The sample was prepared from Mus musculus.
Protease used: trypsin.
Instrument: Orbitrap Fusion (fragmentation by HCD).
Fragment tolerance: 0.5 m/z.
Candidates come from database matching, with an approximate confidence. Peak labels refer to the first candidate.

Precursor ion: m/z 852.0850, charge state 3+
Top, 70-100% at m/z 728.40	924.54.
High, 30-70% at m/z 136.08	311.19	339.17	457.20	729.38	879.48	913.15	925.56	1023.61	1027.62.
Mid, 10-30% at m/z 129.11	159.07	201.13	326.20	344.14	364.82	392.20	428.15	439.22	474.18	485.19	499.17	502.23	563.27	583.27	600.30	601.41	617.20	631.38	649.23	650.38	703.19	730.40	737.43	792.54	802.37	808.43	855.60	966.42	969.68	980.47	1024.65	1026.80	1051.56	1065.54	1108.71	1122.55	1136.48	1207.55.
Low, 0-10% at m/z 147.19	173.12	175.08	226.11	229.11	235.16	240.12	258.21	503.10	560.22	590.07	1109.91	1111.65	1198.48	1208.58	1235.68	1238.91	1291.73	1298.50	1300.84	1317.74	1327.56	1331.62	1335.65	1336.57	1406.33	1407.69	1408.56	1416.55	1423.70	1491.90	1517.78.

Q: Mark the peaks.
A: y1 147.19, y5 631.38, y6 728.40, y6^2+ 364.82, y8 924.54, y9 1023.61, y10 1122.55, y11 1235.68, y16^2+ 913.15, y17^2+ 969.68, y19^2+ 1108.71, b2 226.11, b3 339.17, b4 502.23, b5 617.20, y1-H2O 129.11, b4-NH3 485.19, b5-NH3 600.30, a3 311.19, a4 474.18, y15^2+ or b15-H2O^2+ 855.60, immonium Y 136.08, y6 13C 729.38, y8 13C 925.56, y9 13C 1024.65

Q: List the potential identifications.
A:
#1 (-17.03)-QNLYDLDEDDDIVVPVPPKQMK [0.99]